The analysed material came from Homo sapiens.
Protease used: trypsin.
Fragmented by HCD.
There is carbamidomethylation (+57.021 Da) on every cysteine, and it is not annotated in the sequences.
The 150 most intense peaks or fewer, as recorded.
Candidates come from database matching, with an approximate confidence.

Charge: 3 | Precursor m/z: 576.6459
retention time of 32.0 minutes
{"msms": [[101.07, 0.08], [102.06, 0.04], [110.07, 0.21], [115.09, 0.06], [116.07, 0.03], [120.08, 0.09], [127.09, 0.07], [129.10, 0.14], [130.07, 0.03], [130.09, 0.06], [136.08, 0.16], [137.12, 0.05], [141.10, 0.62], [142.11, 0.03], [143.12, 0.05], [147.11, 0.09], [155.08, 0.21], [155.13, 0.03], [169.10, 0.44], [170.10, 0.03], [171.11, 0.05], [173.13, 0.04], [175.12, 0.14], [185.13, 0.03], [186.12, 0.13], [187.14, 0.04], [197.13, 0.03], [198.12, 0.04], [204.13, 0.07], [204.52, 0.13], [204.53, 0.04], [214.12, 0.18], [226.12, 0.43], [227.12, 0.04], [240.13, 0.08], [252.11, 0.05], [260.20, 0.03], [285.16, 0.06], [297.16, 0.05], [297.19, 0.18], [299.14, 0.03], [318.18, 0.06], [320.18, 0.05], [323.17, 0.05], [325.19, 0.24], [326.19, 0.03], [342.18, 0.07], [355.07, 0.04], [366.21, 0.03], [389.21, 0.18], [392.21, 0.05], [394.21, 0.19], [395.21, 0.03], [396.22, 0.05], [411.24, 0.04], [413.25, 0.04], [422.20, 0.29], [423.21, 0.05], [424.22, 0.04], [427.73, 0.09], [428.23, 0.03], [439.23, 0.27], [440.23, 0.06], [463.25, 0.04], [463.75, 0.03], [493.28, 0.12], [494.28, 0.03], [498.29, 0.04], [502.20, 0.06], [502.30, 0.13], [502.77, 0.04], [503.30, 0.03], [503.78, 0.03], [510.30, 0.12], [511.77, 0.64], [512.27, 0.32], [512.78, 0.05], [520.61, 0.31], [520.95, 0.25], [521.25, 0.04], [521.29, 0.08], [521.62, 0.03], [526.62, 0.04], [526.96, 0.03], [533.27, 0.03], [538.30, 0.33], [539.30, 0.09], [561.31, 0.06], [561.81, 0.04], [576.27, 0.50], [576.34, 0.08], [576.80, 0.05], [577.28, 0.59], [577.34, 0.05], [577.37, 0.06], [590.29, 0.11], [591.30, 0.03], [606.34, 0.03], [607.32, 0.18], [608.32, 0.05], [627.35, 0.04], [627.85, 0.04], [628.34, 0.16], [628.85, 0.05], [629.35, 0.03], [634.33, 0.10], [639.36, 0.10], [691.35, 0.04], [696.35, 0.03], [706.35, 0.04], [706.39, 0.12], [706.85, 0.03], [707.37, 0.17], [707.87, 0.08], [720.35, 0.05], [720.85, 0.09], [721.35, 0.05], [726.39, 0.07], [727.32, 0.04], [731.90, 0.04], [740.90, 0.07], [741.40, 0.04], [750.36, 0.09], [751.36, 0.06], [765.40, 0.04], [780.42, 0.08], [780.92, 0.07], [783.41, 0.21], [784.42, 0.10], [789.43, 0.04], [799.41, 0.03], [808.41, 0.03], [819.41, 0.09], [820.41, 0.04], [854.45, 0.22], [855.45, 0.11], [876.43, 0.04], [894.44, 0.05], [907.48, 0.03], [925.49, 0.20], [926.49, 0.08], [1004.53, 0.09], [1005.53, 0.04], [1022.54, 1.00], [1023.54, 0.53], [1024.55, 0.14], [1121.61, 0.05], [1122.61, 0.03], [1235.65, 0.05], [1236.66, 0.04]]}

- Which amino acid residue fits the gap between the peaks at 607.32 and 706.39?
  That is a gap of 99.07, so it matches valine (V) (residue mass 99.07).

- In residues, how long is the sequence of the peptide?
  The peptide is 19 residues long.

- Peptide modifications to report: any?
  The answer is no.

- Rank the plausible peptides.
  1. PAPGAVNVPAAGSHLGQGK (0.99)

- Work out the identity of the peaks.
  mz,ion
147.11,y1 +K
204.13,y2 +G
389.21,y4 +GQ
502.30,y5 +L
639.36,y6 +H
320.18,y6²⁺
726.39,y7 +S
783.41,y8 +G
392.21,y8²⁺
854.45,y9 +A
427.73,y9²⁺
925.49,y10 +A
463.25,y10²⁺
1022.54,y11 +P
511.77,y11²⁺
1121.61,y12 +V
561.31,y12²⁺
1235.65,y13 +N
731.90,y16²⁺ +GAV
780.42,y17²⁺ +P
520.61,y17³⁺
169.10,b2 +PA
323.17,b4 +PG
394.21,b5 +A
493.28,b6 +V
607.32,b7 +N
706.39,b8 +V
129.10,y1-H2O
130.09,y1-NH3
186.12,y2-H2O
765.40,y8-H2O
907.48,y10-H2O
1004.53,y11-H2O
502.77,y11-H2O²⁺
590.29,b7-NH3
141.10,a2
366.21,a5
127.09,PG-CO internal
143.12,AV-CO internal
155.08,PG internal
171.11,AV internal
197.13,VP internal
214.12,VN internal
226.12,APG internal
240.13,PAA internal
285.16,AVN internal
297.16,APGA internal
325.19,PGAV internal
342.18,GAVN internal
439.23,PGAVN internal
521.25,PAAGSH internal
538.30,PGAVNV internal
101.07,imm. Q
110.07,imm. H
142.11,a2 iso1
170.10,b2 iso1
227.12,APG internal iso1
326.19,PGAV internal iso1
395.21,b5 iso1
428.23,y9²⁺ iso1
440.23,PGAVN internal iso1
463.75,y10²⁺ iso1
494.28,b6 iso1
503.30,y5 iso1
512.27,y11²⁺ iso1
512.78,y11²⁺ iso2
520.95,y17³⁺ iso1
521.29,y17³⁺ iso2
521.62,y17³⁺ iso3
539.30,PGAVNV internal iso1
561.81,y12²⁺ iso1
591.30,b7-NH3 iso1
608.32,b7 iso1
780.92,y17²⁺ iso1
784.42,y8 iso1
855.45,y9 iso1
926.49,y10 iso1
1005.53,y11-H2O iso1
1023.54,y11 iso1
1024.55,y11 iso2
1122.61,y12 iso1
1236.66,y13 iso1